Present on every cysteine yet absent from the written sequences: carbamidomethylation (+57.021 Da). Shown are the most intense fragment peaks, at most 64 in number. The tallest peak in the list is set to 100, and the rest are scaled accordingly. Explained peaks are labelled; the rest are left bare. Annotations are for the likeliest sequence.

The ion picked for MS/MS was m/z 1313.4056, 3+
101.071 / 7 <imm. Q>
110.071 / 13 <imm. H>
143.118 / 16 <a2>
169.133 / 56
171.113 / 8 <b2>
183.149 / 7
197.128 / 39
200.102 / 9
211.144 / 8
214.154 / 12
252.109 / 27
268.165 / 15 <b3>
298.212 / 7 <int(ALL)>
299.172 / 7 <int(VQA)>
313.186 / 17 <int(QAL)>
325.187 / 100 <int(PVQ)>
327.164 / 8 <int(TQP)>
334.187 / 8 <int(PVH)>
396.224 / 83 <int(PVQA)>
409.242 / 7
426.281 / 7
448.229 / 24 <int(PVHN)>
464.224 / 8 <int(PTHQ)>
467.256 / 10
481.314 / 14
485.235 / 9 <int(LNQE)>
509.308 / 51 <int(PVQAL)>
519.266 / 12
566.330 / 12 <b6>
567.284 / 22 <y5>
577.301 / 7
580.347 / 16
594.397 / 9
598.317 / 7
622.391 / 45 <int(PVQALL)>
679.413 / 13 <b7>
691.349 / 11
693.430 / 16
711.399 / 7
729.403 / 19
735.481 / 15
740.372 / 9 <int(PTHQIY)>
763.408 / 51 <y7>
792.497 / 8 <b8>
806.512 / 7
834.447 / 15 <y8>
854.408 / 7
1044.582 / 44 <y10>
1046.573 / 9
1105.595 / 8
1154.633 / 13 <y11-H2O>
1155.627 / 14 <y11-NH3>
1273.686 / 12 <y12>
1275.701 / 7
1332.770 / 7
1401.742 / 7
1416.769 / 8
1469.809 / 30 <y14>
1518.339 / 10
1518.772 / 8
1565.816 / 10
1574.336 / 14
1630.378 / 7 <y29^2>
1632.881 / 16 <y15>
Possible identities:
* AVPVQALLLNQELLLNPTHQIYPVTQPLAPVHNPIS: 90%
Theoretical neutral mass: 3937.1829 Da; Precursor mass error: +3.1 ppm; Backbone bonds with an ion: 12 of 35; Taxon: Homo sapiens; Measured neutral mass: 3937.195 Da

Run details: In terms of species, the sample is from Homo sapiens. Experimental condition: material: breast tumour tissue (FFPE) spiked with super-SILAC mix. Peptide fragmentation: HCD.